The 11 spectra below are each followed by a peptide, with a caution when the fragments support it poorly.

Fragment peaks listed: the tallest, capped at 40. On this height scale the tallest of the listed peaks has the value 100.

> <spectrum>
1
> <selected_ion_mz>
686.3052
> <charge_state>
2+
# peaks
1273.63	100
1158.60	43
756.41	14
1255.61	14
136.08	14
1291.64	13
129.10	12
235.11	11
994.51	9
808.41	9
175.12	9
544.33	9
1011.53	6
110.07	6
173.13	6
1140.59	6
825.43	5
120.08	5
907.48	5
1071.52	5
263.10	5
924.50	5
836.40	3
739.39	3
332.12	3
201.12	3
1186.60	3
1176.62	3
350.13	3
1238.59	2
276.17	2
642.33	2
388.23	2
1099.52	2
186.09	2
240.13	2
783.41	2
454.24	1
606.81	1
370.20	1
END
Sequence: DFSVS[Phospho]PDRNVR
How sure: high, 99%
Molecular formula: C54H87N18O22P
Fragment annotation: 175.12 y1, 388.23 y3, 544.33 y4, 756.41 y6, 263.10 b2, 350.13 b3, 642.33 y5-NH3, 739.39 y6-NH3, 370.20 y6-NH3(2+), 825.43 y7-H3PO4, 924.50 y8-H3PO4, 1011.53 y9-H3PO4, 1158.60 y10-H3PO4, 332.12 b3-H2O, 1099.52 b10-H3PO4, 235.11 a2, 120.08 immonium F

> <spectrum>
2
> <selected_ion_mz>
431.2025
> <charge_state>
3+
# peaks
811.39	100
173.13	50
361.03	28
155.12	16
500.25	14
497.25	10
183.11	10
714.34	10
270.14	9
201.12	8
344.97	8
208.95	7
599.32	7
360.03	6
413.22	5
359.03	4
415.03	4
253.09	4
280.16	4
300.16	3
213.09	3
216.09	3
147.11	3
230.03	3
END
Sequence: SLS[Phospho]LPDVSHEK
How sure: fairly high, 90%
Not ruled out: S[Phospho]LSLPDVSHEK (very low, 5%)
Molecular formula: C52H87N14O22P
Fragment annotation under the best match: 147.11 y1, 413.22 y3, 500.25 y4, 599.32 y5, 300.16 y5(2+), 714.34 y6, 811.39 y7, 201.12 b2, 497.25 y9-H3PO4(2+), 183.11 b2-H2O, 270.14 b3-H3PO4, 173.13 a2, 213.09 int. PD

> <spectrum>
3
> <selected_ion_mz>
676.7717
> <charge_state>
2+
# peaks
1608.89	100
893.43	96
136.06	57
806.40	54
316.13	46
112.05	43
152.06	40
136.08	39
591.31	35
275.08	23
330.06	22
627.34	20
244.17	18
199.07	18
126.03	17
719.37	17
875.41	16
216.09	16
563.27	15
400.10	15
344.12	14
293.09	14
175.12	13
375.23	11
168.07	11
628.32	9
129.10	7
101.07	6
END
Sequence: [Acetyl]-S[Phospho]SYSSQTDSIR
How sure: low, 50%
Not ruled out: [Acetyl]-SS[Phospho]YSSQTDSIR (low, 40%); [Acetyl]-SSY[Phospho]SSQTDSIR (very low, 5%)
Fragment annotation under the best match: 175.12 y1, 375.23 y3, 591.31 y5, 719.37 y6, 806.40 y7, 893.43 y8, 875.41 y8-H2O, 199.07 b2-H3PO4, 101.07 immonium Q, 136.08 immonium Y

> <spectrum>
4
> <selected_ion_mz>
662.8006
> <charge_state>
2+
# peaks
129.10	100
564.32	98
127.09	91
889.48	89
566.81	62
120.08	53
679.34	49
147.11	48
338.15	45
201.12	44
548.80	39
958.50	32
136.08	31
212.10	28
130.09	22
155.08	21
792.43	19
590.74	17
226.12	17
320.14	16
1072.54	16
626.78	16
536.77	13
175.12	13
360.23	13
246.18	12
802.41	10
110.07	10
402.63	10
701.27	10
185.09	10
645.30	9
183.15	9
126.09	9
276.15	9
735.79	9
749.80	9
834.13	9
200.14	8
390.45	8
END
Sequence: GPNS[Phospho]PLDGFNVK
How sure: high, 99%
Molecular formula: C55H86N15O21P
Fragment annotation: 147.11 y1, 246.18 y2, 360.23 y3, 564.32 y5, 679.34 y6, 792.43 y7, 889.48 y8, 155.08 b2, 129.10 y1-H2O, 130.09 y1-NH3, 958.50 y9-H3PO4, 1072.54 y10-H3PO4, 536.77 y10-H3PO4(2+), 338.15 b4-H3PO4, 127.09 a2, 212.10 int. PN, 120.08 immonium F

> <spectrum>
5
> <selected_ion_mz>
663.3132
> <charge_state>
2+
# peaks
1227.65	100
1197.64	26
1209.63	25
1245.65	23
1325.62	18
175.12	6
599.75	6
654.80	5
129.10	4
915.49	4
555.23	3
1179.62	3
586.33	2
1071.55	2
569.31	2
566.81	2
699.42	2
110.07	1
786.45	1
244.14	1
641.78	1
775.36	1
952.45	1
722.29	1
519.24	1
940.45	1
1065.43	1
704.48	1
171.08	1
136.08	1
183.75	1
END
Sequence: RSS[Phospho]ESLPSNIR
How sure: fairly high, 85%
Not ruled out: RS[Phospho]SESLPSNIR (very low, 5%)
Molecular formula: C50H89N18O22P
Fragment annotation under the best match: 175.12 y1, 586.33 y5, 699.42 y6, 786.45 y7, 915.49 y8, 244.14 b2, 569.31 y5-NH3, 1071.55 y10-H3PO4, 722.29 b6-H2O, 940.45 b9-H3PO4, 1325.62 precursor

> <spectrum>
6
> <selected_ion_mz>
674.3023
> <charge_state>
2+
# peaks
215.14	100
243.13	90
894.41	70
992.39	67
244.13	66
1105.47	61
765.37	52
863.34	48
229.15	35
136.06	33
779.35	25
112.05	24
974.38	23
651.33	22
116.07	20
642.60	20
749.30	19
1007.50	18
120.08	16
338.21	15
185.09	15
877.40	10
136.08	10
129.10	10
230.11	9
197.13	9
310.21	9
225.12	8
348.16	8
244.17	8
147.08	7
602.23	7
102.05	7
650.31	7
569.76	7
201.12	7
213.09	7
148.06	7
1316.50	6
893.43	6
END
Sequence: ELIENFRYS[Phospho]P
How sure: high, 99%
Molecular formula: C58H87N14O21P
Fragment annotation: 116.07 y1, 602.23 y4, 749.30 y5, 863.34 y6, 992.39 y7, 1105.47 y8, 243.13 b2, 185.09 y2-H3PO4, 348.16 y3-H3PO4, 651.33 y5-H3PO4, 765.37 y6-H3PO4, 894.41 y7-H3PO4, 974.38 y7-H2O, 1007.50 y8-H3PO4, 225.12 b2-H2O, 338.21 b3-H2O, 102.05 a1, 215.14 a2, 120.08 immonium F, 136.08 immonium Y

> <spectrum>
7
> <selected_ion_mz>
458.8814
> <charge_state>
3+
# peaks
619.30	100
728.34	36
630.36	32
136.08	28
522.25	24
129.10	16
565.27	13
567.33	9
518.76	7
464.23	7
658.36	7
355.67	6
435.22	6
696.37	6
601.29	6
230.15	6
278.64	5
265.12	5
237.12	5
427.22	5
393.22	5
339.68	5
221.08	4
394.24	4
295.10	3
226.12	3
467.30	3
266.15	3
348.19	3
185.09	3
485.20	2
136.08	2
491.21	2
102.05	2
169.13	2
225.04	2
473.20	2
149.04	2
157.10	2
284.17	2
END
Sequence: YTKS[Phospho]PVPSSSNK
How sure: high, 99%
Molecular formula: C56H92N15O23P
Fragment annotation: 348.19 y3, 435.22 y4, 522.25 y5, 619.30 y6, 265.12 b2, 393.22 b3, 129.10 y1-H2O, 601.29 y6-H2O, 658.36 b6-H3PO4, 237.12 a2, 157.10 int. PS-CO, 185.09 int. PS, 230.15 int. TK, 473.20 int. PSSSN, 136.08 immonium Y

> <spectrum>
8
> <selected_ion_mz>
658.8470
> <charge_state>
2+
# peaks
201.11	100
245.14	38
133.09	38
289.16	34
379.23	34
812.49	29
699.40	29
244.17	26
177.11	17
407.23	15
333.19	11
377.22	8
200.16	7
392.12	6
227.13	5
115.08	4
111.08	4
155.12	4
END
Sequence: [Gln->pyro-Glu]-QLS[Phospho]IINIDLPK
How sure: fairly high, 90%
Molecular formula: C57H98N13O20P
Fragment annotation: 244.17 y2, 699.40 y6, 812.49 y7, 392.12 b3, 407.23 b4-H3PO4

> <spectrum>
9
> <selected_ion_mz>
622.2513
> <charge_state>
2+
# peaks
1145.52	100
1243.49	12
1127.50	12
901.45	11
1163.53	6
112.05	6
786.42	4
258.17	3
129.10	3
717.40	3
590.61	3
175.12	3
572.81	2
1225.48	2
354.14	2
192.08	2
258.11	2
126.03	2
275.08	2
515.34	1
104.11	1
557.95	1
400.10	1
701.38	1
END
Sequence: [Acetyl]-SDDS[Phospho]SDALRR
How sure: medium, 75%
Not ruled out: [Acetyl]-SDDSS[Phospho]DALRR (very low, 5%); [Acetyl]-S[Phospho]DDSSDALRR (very low, 5%)
Fragment annotation under the best match: 175.12 y1, 515.34 y4, 717.40 y6, 786.42 y7-H3PO4, 901.45 y8-H3PO4

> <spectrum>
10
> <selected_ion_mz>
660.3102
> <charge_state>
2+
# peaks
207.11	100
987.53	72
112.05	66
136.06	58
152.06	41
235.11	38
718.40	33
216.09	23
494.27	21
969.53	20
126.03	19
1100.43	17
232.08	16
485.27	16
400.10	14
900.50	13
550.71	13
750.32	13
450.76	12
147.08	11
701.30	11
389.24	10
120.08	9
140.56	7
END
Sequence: SFSS[Phospho]LTDIELK
How sure: fairly high, 90%
Molecular formula: C55H91N12O23P
Fragment annotation: 389.24 y3, 718.40 y6, 235.11 b2, 900.50 y8-H3PO4, 450.76 y8-H3PO4(2+), 987.53 y9-H3PO4, 494.27 y9-H3PO4(2+), 207.11 a2, 120.08 immonium F

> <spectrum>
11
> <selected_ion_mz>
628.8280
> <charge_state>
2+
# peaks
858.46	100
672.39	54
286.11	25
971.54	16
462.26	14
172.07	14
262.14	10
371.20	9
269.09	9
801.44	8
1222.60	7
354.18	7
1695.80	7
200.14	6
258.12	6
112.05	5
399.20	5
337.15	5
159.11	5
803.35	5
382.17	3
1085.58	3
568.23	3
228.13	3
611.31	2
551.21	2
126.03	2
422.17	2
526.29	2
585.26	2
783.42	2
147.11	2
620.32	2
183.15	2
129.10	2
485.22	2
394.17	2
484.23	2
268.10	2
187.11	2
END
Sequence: GNNLGEPISIDK
How sure: high, 99%
Molecular formula: C53H89N15O20
Fragment annotation: 147.11 y1, 262.14 y2, 462.26 y4, 672.39 y6, 801.44 y7, 858.46 y8, 971.54 y9, 1085.58 y10, 172.07 b2, 286.11 b3, 399.20 b4, 585.26 b6, 129.10 y1-H2O, 783.42 y7-H2O, 268.10 b3-H2O, 269.09 b3-NH3, 382.17 b4-NH3, 568.23 b6-NH3, 258.12 a3, 371.20 a4, 620.32 precursor-NH3(2+), 200.14 int. NL-CO, 228.13 int. NL, 526.29 int. PISID

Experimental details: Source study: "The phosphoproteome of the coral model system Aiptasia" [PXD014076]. Taxon: Exaiptasia diaphana. Urea lysis, FASP trypsin/Lys-C digestion, high pH reversed-phase fractionation, TiO2 phosphopeptide enrichment, nanoLC on C18 with Q Exactive HF (DDA) or Orbitrap Fusion Lumos (DIA). The proteins underwent trypsin digestion. Fragment peaks have been charge-reduced to 1+ wherever their charge could be determined.